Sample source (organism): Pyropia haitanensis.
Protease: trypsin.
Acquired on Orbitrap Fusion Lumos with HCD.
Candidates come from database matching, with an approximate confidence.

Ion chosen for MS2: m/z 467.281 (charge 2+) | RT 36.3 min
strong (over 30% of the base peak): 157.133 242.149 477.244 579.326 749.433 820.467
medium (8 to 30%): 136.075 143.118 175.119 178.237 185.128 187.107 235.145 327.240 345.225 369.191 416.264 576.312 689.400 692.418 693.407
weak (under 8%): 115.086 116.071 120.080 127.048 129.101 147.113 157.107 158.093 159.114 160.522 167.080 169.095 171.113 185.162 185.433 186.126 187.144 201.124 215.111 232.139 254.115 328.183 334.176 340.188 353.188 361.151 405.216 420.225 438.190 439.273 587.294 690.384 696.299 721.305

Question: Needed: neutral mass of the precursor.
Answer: It is 932.547 Da, since (m/z − 1.00728) × 2 gives that value.

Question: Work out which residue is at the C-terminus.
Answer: Arginine, written R.

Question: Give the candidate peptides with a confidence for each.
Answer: LAGLYALGR [99%]

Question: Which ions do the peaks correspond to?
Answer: 175.119 [y1]; 232.139 [y2]; 345.225 [y3]; 416.264 [y4]; 579.326 [y5]; 692.418 [y6]; 749.433 [y7]; 820.467 [y8]; 185.128 [b2]; 242.149 [b3]; 158.093 [y1-17]; 215.111 [y2-17]; 157.133 [a2]; 143.118 [int GL-28]; 171.113 [int GL]; 334.176 [int GLY]; 405.216 [int AGLY]; 136.075 [immonium Y]

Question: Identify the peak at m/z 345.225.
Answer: The ion y3 gives the peak at m/z 345.225; it corresponds to the last 3 residues (LGR), charge 1+.

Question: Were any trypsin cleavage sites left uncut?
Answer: No site was missed.

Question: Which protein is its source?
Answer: Uncharacterized protein (I4F81_007775, A0ACC3C5J4, Pyropia yezoensis), residues 265 to 273.

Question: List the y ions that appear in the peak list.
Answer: y1, y2, y3, y4, y5, y6, y7 and y8.